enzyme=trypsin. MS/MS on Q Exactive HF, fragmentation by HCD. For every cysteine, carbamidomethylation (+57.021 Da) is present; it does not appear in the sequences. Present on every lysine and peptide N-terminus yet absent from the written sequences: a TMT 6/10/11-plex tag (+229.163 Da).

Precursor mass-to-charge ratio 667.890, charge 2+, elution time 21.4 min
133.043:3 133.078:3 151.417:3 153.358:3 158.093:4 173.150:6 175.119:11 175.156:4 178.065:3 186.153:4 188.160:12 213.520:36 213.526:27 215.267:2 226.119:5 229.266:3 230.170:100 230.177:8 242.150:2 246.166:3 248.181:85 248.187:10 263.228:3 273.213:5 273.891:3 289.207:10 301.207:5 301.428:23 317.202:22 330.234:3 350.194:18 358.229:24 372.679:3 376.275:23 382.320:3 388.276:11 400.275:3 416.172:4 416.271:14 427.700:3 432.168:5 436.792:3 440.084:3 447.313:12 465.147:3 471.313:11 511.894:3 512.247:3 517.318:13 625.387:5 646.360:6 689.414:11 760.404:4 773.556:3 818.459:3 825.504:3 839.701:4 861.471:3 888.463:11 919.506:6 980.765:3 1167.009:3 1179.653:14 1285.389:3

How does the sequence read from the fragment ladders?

Precursor neutral mass is 1333.765 Da (m/z 667.890, charge state 2+).

The y ions, taken from the C-terminus, build up from water plus a proton (19.018):
y1 376.275: +357.257 = K(+229.16)
y2 447.313: +71.038 = A
y4 689.414: +242.101 = a gap, perhaps N + Q
y5 818.459: +129.045 = E
y6 919.506: +101.047 = T
Remainder from the last y ion to MH+: 415.27 = a gap, perhaps S + V, after taking off the terminal +229.16

Here is the b series, read from the N-terminus and starting from a proton (1.007):
b1 317.202: +316.195 = S with the terminal +229.16
b2 416.271: +99.069 = V
b3 517.318: +101.047 = T
b4 646.360: +129.042 = E
b5 760.404: +114.044 = N
b6 888.463: +128.059 = Q
Subtract the last b ion from the whole peptide (MH+, less water): 428.30 = a gap, perhaps A + K(+229.16)

SVTENQAK is the matched peptide, and its calculated mass is 1333.761 Da.

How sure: 0.99
Fragment annotation:
* 230.170 = whole tag
* 289.207 = a1
* 317.202 = b1
* 376.275 = y1
* 388.276 = a2
* 416.271 = b2
* 447.313 = y2
* 517.318 = b3
* 646.360 = b4
* 689.414 = y4
* 760.404 = b5
* 818.459 = y5
* 888.463 = b6
* 919.506 = y6